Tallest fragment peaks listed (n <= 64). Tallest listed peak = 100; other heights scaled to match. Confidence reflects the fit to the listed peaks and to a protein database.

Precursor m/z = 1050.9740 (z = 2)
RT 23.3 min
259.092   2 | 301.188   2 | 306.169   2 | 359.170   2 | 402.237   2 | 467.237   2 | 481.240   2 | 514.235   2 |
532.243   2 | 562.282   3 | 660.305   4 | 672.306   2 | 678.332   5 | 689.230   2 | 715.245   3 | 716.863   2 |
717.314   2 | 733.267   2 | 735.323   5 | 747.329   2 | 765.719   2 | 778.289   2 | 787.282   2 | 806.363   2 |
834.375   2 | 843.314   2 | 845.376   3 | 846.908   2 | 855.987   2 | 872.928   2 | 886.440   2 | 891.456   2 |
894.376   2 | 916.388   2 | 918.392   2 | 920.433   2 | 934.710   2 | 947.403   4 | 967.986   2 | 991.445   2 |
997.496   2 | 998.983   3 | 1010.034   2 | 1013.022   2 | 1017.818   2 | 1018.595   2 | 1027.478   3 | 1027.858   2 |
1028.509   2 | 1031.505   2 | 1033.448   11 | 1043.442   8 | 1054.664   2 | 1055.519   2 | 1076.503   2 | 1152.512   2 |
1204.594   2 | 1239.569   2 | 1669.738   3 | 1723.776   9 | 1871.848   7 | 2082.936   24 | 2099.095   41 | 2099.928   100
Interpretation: QTFGPFPSSSATSAC(cam)NATNR
Probability: 90%
Chemical formula: C87H133N27O32S
Calculated mass: 2099.9331 Da
Cleavages seen: 6 of 19
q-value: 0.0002
Protein: Activating signal cointegrator 1 complex subunit 3 (Ascc3, E9PZJ8)
Measured neutral mass: 2099.933 Da
Peak labels:
259.092   2 [unassigned] | 301.188   2 [unassigned] | 306.169   2 [unassigned] | 359.170   2 [b_3-H2O] | 402.237   2 [unassigned] | 467.237   2 [unassigned] | 481.240   2 [unassigned] | 514.235   2 [b_5-NH3] |
532.243   2 [unassigned] | 562.282   3 [unassigned] | 660.305   4 [unassigned] | 672.306   2 [unassigned] | 678.332   5 [b_6] | 689.230   2 [unassigned] | 715.245   3 [unassigned] | 716.863   2 [unassigned] |
717.314   2 [y_6-H2O] | 733.267   2 [unassigned] | 735.323   5 [y_6] | 747.329   2 [unassigned] | 765.719   2 [unassigned] | 778.289   2 [unassigned] | 787.282   2 [unassigned] | 806.363   2 [y_7] |
834.375   2 [y_16++] | 843.314   2 [unassigned] | 845.376   3 [unassigned] | 846.908   2 [unassigned] | 855.987   2 [unassigned] | 872.928   2 [unassigned] | 886.440   2 [unassigned] | 891.456   2 [unassigned] |
894.376   2 [unassigned] | 916.388   2 [unassigned] | 918.392   2 [unassigned] | 920.433   2 [unassigned] | 934.710   2 [unassigned] | 947.403   4 [unassigned] | 967.986   2 [unassigned] | 991.445   2 [unassigned] |
997.496   2 [unassigned] | 998.983   3 [unassigned] | 1010.034   2 [unassigned] | 1013.022   2 [unassigned] | 1017.818   2 [unassigned] | 1018.595   2 [unassigned] | 1027.478   3 [unassigned] | 1027.858   2 [unassigned] |
1028.509   2 [unassigned] | 1031.505   2 [unassigned] | 1033.448   11 [unassigned] | 1043.442   8 [unassigned] | 1054.664   2 [unassigned] | 1055.519   2 [unassigned] | 1076.503   2 [unassigned] | 1152.512   2 [y_11] |
1204.594   2 [unassigned] | 1239.569   2 [unassigned] | 1669.738   3 [unassigned] | 1723.776   9 [unassigned] | 1871.848   7 [y_18] | 2082.936   24 [unassigned] | 2099.095   41 [unassigned] | 2099.928   100 [unassigned]

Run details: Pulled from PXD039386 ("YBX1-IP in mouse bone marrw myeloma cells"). Sample: Mus musculus. Proteins interacting with YBX1 were immunoprecipitated from total lysate of mouse bone marrow myeloma cells using a YBX1 antibody and identified by mass spectrometry. Sample conditions: material: bone marrow myeloma cells; treatment: immunoprecipitation with anti-YBX1 antibody; extract: YBX1 immunoprecipitate, in-gel trypsin digest. The digesting enzyme was trypsin. The mass spectrometer used was Q Exactive HF, with CID as the fragmentation method.